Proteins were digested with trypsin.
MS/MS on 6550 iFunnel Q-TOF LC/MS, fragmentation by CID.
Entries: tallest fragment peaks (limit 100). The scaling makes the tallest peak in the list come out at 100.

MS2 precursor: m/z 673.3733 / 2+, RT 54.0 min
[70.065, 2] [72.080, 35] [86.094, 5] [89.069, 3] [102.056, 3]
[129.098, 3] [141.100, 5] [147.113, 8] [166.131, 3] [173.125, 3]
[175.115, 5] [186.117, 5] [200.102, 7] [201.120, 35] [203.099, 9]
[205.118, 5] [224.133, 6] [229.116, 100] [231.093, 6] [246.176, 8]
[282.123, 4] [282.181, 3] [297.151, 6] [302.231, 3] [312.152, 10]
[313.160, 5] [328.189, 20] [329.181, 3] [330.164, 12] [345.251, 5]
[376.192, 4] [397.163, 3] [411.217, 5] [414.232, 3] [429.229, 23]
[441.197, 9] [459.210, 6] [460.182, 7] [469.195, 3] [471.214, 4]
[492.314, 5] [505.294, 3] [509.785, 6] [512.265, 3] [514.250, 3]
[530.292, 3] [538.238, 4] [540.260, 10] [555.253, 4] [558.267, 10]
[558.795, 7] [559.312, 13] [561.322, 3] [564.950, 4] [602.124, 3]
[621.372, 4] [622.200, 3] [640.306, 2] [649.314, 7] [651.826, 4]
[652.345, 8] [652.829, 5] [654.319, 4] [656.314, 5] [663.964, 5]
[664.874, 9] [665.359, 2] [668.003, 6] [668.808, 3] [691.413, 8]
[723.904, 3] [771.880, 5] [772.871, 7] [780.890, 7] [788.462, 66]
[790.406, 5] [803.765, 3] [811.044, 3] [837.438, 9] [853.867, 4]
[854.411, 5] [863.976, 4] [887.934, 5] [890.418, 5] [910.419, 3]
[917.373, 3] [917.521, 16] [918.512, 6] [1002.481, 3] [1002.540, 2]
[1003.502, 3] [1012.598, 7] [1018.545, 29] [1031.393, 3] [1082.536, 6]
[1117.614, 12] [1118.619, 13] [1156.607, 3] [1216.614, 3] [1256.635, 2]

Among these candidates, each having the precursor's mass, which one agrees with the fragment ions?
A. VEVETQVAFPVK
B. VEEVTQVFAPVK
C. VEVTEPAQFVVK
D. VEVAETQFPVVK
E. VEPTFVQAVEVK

Best fit: C

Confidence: 99%
Labelled peaks:
- 147.11: y1
- 246.18: y2
- 345.25: y3
- 492.31: y4
- 691.41: y6
- 788.46: y7
- 917.52: y8
- 1018.55: y9
- 509.79: y9(2+)
- 1117.61: y10
- 559.31: y10(2+)
- 229.12: b2
- 328.19: b3
- 429.23: b4
- 558.27: b5
- 854.41: b8
- 411.22: b4-18
- 540.26: b5-18
- 1082.54: b10-18
- 201.12: a2
- 200.10: internal AQ
- 297.15: internal PAQ
- 312.15: internal EVT-18
- 330.16: internal EVT
- 70.07: P immonium
- 72.08: V immonium
- 1118.62: y10 13C